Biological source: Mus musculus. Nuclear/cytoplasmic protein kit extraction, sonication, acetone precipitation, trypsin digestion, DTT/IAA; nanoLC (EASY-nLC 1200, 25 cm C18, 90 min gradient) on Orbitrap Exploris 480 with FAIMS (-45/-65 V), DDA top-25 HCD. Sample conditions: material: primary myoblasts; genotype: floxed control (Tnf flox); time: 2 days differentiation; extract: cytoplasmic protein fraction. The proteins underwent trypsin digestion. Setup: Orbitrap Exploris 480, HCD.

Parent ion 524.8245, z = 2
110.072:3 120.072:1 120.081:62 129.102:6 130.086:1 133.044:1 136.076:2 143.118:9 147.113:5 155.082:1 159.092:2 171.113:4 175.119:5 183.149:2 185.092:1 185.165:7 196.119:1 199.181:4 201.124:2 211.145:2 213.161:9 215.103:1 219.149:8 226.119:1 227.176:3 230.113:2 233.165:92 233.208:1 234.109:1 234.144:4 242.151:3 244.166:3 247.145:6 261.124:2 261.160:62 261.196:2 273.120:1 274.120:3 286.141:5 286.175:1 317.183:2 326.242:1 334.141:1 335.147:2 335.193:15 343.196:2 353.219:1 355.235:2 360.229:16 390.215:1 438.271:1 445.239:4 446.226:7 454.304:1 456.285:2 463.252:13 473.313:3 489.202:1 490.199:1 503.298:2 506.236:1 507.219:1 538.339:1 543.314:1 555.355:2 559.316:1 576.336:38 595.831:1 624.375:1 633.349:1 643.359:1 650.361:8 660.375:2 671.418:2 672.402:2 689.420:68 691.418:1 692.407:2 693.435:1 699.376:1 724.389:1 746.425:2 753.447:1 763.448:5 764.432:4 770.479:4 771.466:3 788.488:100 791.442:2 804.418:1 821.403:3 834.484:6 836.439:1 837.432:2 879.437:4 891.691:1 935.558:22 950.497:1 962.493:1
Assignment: LFVLLQTSK
Posterior probability: 99%
PTMs: none
Monoisotopic mass: 1047.6328 Da
Error: +1.5 ppm
Intensity explained: 81%
Bonds covered: 8 of 8
Protein: Ubiquitin carboxyl-terminal hydrolase 47 (Usp47, Q8BY87)
Position in protein: 239-247
Interpreted peaks: 120.081 [imm F] | 129.102 [y1-18] | 130.086 [y1-17] | 147.113 [y1] | 185.165 [int VL-28] | 199.181 [int LL-28] | 213.161 [int VL] | 219.149 [int FV-28] | 227.176 [int LL] | 230.113 [int QT] | 233.165 [a2] | 234.144 [y2] | 242.151 [int LQ] | 247.145 [int FV] | 261.160 [b2] | 317.183 [y3-18] | 326.242 [int VLL] | 335.193 [y3] | 343.196 [int LQT] | 355.235 [int LLQ] | 360.229 [b3] | 445.239 [y4-18] | 446.226 [y4-17] | 454.304 [int VLLQ] | 456.285 [int LLQT] | 463.252 [y4] | 473.313 [b4] | 576.336 [y5] | 689.420 [y6] | 770.479 [y7-18] | 771.466 [y7-17] | 788.488 [y7] | 935.558 [y8]
Probable co-eluting peptide: GDLLFLTNR [z=2] - 175.119 [y1] | 286.141 [b3] | 503.298 [y4] | 650.361 [y5] | 763.448 [y6]